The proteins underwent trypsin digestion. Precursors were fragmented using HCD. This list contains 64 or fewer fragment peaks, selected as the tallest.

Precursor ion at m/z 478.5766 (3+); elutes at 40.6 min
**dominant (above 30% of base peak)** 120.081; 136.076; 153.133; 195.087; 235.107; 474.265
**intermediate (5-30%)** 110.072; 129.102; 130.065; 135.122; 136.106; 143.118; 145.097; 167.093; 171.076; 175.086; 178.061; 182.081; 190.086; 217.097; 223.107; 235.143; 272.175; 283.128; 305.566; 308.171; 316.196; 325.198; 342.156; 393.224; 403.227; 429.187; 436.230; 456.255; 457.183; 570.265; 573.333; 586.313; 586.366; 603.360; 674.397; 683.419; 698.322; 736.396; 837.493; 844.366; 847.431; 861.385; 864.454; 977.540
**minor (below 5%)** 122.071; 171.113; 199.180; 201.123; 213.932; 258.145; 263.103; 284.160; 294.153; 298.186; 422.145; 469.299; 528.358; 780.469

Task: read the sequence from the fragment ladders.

The precursor ion (m/z 478.5766, charge 3+) has a neutral mass of 1432.708 Da.

y series, read from the C-terminus, starting from water plus a proton (19.018):
y1 153.133: +134.115 = K(+6.02)
y2 316.196: +163.063 = Y
y3 403.227: +87.031 = S
y4 474.265: +71.038 = A
y5 573.333: +99.068 = V
y6 736.396: +163.063 = Y
y7 864.454: +128.058 = Q
y8 977.540: +113.086 = L/I
Subtracting the last y ion from MH+: 456.18 = a gap of unknown composition

The b ladder begins at 1.007 (a proton) and is read from the N-terminus:
b2 263.103: +262.096 = a mass that would fit D + F, or M + M
b4 457.183: +194.080 = a mass that would fit G + H
b5 570.265: +113.082 = L/I
b6 698.322: +128.057 = Q
b7 861.385: +163.063 = Y

That gives (262.096 Da)(194.080 Da)LQYVASYK[Label:13C(6)]; these steps do not settle the rest. Read L as L or I.

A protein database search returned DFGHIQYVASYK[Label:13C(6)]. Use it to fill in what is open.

262.096 = DF (calculated 262.095)
194.080 = GH (calculated 194.080)
Its calculated mass is 1432.708 Da, and the precursor gives 1432.708.

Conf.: 99%
Assignments:
110.072	H immonium
120.081	F immonium
135.122	y1-H2O
136.076	Y immonium
136.106	y1-NH3
143.118	int. VA-CO
153.133	y1
167.093	int. GH-CO
171.113	int. VA
195.087	int. GH
235.107	a2
258.145	int. VAS
263.103	b2
298.186	y2-H2O
308.171	int. GHI
316.196	y2
342.156	int. FGH
403.227	y3
429.187	a4
436.230	int. GHIQ
456.255	y4-H2O
457.183	b4
474.265	y4
570.265	b5
573.333	y5
586.313	y10++
698.322	b6
736.396	y6
844.366	b7-NH3
847.431	y7-NH3
861.385	b7
864.454	y7
977.540	y8